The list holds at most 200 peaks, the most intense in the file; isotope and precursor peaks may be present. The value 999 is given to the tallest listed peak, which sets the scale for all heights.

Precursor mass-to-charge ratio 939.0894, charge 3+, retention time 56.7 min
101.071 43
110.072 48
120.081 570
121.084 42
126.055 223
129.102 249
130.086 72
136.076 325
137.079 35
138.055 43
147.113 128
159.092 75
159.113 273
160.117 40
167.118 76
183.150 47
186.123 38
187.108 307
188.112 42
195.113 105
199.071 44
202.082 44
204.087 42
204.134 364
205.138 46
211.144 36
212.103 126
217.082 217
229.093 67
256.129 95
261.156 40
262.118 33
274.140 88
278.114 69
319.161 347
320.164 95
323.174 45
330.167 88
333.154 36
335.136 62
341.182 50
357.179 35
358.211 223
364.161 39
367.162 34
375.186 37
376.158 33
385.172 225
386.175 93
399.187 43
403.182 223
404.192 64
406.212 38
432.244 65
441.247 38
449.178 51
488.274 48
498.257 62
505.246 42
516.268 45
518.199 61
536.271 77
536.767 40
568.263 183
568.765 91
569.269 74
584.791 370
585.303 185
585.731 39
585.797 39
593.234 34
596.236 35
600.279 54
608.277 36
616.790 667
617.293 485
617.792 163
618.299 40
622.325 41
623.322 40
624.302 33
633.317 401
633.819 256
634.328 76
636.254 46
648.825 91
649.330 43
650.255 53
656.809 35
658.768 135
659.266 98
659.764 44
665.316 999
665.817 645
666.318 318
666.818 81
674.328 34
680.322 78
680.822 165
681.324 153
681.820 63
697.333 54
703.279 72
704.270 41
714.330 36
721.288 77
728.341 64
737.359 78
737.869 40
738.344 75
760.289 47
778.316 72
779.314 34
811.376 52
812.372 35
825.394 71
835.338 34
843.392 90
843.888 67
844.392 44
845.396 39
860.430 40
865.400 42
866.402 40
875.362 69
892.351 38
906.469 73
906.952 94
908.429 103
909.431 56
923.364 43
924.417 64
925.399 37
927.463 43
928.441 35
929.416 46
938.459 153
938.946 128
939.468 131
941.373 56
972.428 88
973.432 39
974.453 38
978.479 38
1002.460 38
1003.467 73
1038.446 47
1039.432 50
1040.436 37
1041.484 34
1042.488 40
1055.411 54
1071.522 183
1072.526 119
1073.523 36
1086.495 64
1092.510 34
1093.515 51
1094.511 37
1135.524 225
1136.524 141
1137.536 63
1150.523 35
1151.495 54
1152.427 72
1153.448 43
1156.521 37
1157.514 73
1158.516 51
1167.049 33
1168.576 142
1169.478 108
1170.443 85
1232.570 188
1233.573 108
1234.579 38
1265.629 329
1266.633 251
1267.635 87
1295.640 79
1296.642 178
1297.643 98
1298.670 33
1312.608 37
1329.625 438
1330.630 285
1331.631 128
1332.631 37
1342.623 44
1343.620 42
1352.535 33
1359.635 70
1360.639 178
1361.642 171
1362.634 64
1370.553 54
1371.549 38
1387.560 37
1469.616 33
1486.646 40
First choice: GGYGGGSGQGYNNFAVPPPNYQQM[Oxidation]PNK, highly likely
Molecular formula: C123H175N35O40S
Theoretical neutral mass: 2814.2456 Da
Precursor mass error: +0.3 ppm
Backbone bonds with an ion: 17 of 26
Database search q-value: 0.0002
Organism: Drosophila melanogaster
Precursor neutral mass: 2814.246 Da
Residues whose order the peaks leave open: G1-Y3, S7-G8, N13-A15, P19-N20, Y21-Q23
Ion assignments: y1 = 147.11, y2 = 261.16, y3 = 358.21, y4 = 505.25, y7 = 924.42, y9 = 1135.52, y9(2+) = 568.26, y10 = 1232.57, y10(2+) = 616.79, y11 = 1329.63, y11(2+) = 665.32, b3 = 278.11, b4 = 335.14, b6 = 449.18, b8 = 593.23, b9 = 721.29, b10 = 778.32, b11 = 941.37, b12 = 1055.41, b15 = 1387.56, b16 = 1486.65, y1-H2O = 129.10, y1-NH3 = 130.09, y3-NH3 = 341.18, y4-CH4SO = 441.25, y7-CH4SO = 860.43, y9-CH4SO = 1071.52, y10-CH4SO = 1168.58, y10-CH4SO(2+) = 584.79, y10-NH3(2+) = 608.28, y11-CH4SO = 1265.63, y11-NH3 = 1312.61, y11-CH4SO(2+) = 633.32, y11-NH3(2+) = 656.81, b7-H2O = 518.20, b9-H2O = 703.28, b9-NH3 = 704.27, b11-H2O = 923.36, b13-NH3 = 1152.43, b15-NH3 = 1370.55, b16-NH3 = 1469.62, internal GGS = 202.08, internal NFA = 333.15, internal PPPNY = 569.27, internal PPNYQ = 600.28, internal PPPNYQ = 697.33, immonium Q = 101.07, immonium F = 120.08, immonium Y = 136.08, immonium F M+1 = 121.08, immonium Y M+1 = 137.08, y9(2+) M+1 = 568.77, y10(2+) M+1 = 617.29, y10(2+) M+2 = 617.79, y10(2+) M+3 = 618.30, y11-CH4SO(2+) M+1 = 633.82, y11(2+) M+1 = 665.82, y11(2+) M+2 = 666.32, y11(2+) M+3 = 666.82, b10 M+1 = 779.31, y9-CH4SO M+1 = 1072.53, y9-CH4SO M+2 = 1073.52, y9 M+1 = 1136.52, y9 M+2 = 1137.54, y10 M+1 = 1233.57, y10 M+2 = 1234.58, y11-CH4SO M+1 = 1266.63, y11-CH4SO M+2 = 1267.64, y11 M+1 = 1330.63, y11 M+2 = 1331.63, y11 M+3 = 1332.63, b15-NH3 M+1 = 1371.55

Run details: This one is from Drosophila melanogaster. Proteins were digested with trypsin. Tandem mass spectra were obtained on Q Exactive by means of HCD fragmentation.